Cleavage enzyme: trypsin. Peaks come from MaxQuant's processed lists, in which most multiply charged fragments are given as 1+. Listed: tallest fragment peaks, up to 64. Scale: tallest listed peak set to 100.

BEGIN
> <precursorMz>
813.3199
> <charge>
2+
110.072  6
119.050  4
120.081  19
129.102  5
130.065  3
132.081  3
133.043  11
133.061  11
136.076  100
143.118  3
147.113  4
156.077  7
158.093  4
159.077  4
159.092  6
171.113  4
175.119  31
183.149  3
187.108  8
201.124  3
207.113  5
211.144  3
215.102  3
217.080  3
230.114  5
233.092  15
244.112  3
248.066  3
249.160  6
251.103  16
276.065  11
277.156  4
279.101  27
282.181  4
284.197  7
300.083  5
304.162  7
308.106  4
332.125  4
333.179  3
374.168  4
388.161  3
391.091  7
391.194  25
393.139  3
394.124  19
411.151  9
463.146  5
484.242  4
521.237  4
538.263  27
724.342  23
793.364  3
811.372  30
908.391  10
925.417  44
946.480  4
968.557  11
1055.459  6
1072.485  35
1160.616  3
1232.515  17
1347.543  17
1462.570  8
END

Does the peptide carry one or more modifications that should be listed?
Yes, it carries carbamidomethylation on C4.

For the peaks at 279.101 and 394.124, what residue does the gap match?
The distance between the peaks is 115.023, which fits the residue mass of aspartate (D), 115.027.

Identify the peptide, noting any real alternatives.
{"YDDC[Carbamidomethyl]FNSWFSER": "confident"}

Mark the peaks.
y1 175.119; y2 304.162; y3 391.194; y4 538.263; y5 724.342; y6 811.372; y7 925.417; y8 1072.485; y9 1232.515; y10 1347.543; y11 1462.570; b2 279.101; b3 394.124; y1-NH3 158.093; y3-NH3 374.168; y4-NH3 521.237; y6-H2O 793.364; y7-NH3 908.391; y8-NH3 1055.459; a2 251.103; int. DC[Carbamidomethyl] 276.065; int. C[Carbamidomethyl]F 308.106; int. NSW 388.161; int. DDC[Carbamidomethyl] 391.091; imm. F 120.081; imm. C(cam) 133.043; imm. Y 136.076; imm. W 159.092

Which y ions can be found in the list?
y1, y2, y3, y4, y5, y6, y7, y8, y9, y10 and y11.

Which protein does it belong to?
SFRICE_001867 (LOC118268870, A0A2H1WNZ7, Spodoptera frugiperda), residues 15 to 26 (shared; other genes: 1).

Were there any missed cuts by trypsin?
Count: 0.

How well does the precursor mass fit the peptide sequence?
Calculation gives m/z 813.3199, hence an error of 0.0 ppm.